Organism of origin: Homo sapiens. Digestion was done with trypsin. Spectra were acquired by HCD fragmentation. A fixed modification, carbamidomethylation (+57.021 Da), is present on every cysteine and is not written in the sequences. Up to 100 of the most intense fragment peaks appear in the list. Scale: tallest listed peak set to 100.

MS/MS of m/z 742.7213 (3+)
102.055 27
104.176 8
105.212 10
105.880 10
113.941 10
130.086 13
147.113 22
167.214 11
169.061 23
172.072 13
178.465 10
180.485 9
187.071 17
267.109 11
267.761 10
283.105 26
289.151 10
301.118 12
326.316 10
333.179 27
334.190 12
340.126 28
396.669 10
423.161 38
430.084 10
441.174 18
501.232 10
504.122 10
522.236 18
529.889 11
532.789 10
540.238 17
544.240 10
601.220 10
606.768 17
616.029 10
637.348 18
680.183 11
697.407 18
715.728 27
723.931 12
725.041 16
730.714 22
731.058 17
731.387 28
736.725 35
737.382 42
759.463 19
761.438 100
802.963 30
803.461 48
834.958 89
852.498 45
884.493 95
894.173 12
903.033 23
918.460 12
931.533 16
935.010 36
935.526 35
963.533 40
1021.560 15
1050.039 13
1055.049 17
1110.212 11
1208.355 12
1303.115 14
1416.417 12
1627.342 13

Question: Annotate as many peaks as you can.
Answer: y1 at 147.11, y3 at 333.18, y7 at 759.46, y12^2+ at 697.41, y14^2+ at 761.44, y15^2+ at 834.96, y16^2+ at 884.49, y17^2+ at 935.01, y18^2+ at 963.53, b2 at 187.07, b3 at 301.12, y1-NH3 at 130.09, y13-H2O^2+ at 723.93, y15-CH4SO^2+ at 802.96, y16-CH4SO^2+ at 852.50, y18-CH4SO^2+ at 931.53, b2-H2O at 169.06, b3-H2O at 283.11, b4-H2O at 340.13, b5-H2O at 441.17, b6-H2O at 540.24, a1 at 102.06, parent-H2O^3+ at 736.73, internal GN at 172.07, y15-CH4SO^2+ isotope at 803.46

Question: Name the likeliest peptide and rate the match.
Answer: EGNGTVM[Oxidation]GAEIRHVLVTLGEK
Est. probability: 99%

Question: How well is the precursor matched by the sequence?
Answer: Theoretical m/z = 742.7231, thus error = -2.4 ppm.

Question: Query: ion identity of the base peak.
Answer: Peak m/z 761.438 -> y14^2+: the last 14 residues (GAEIRHVLVTLGEK), charge 2+.

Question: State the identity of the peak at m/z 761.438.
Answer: Identity of m/z 761.438: y14^2+ - the last 14 residues (GAEIRHVLVTLGEK), charge 2+.